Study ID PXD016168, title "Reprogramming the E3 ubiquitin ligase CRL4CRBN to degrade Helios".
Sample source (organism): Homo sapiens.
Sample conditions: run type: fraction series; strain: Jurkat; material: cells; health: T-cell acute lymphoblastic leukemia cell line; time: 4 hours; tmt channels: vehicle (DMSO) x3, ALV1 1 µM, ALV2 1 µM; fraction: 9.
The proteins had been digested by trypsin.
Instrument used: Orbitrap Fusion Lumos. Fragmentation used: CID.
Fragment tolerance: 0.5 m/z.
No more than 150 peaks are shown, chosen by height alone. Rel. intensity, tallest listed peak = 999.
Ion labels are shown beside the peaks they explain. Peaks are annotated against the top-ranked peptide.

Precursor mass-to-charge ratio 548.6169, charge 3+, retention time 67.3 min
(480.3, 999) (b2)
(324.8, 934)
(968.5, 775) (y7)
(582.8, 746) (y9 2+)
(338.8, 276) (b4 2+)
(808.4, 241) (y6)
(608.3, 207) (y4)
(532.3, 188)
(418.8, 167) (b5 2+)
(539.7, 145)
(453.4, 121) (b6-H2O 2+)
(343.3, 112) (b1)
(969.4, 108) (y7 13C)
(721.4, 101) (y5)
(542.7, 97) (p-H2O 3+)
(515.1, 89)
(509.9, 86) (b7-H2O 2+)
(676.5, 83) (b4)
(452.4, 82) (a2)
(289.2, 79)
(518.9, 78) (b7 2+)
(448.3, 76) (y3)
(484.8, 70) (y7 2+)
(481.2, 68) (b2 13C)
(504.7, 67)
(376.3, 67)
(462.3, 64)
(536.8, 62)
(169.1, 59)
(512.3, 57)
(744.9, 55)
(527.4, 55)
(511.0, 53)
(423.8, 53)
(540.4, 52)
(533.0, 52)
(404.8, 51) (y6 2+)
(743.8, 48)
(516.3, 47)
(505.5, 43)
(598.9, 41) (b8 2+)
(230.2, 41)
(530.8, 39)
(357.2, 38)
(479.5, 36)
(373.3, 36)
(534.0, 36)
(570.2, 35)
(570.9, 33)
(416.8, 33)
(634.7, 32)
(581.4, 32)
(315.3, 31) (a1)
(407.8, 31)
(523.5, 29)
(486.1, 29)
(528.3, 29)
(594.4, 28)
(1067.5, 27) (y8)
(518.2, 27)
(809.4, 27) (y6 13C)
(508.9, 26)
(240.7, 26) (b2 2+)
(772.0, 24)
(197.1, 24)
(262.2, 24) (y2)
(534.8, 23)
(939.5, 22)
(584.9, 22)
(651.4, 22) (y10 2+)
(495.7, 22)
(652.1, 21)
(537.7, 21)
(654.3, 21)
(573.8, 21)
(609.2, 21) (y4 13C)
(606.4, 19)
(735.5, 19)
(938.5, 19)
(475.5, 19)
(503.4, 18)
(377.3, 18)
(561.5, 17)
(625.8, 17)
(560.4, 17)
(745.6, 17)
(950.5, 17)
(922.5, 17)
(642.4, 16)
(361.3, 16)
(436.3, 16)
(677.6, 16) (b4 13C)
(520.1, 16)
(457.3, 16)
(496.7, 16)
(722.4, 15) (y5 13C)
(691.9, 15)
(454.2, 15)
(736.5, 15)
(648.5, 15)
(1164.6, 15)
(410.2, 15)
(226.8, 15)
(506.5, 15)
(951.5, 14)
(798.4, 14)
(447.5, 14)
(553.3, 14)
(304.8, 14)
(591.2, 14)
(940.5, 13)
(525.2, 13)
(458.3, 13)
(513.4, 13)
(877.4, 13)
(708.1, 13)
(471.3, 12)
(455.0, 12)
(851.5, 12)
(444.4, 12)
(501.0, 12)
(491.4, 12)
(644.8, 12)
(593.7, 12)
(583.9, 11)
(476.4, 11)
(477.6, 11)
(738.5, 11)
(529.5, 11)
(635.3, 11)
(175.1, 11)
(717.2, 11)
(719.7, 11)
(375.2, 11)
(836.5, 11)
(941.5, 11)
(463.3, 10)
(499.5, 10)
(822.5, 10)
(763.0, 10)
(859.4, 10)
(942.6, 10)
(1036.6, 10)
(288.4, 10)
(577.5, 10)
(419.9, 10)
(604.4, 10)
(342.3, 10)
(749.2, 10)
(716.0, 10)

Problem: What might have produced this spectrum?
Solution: (tmt)-IHPVC(cam)SLC(cam)WSR
Match confidence: 99%
Could also be: -

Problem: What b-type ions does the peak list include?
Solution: b1, b2, b4, b5, b7 and b8.

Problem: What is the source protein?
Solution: Retinoblastoma-binding protein 5 (RBBP5, Q15291), residues 66 to 76.

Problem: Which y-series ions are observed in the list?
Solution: y2, y3, y4, y5, y6, y7, y8, y9 and y10.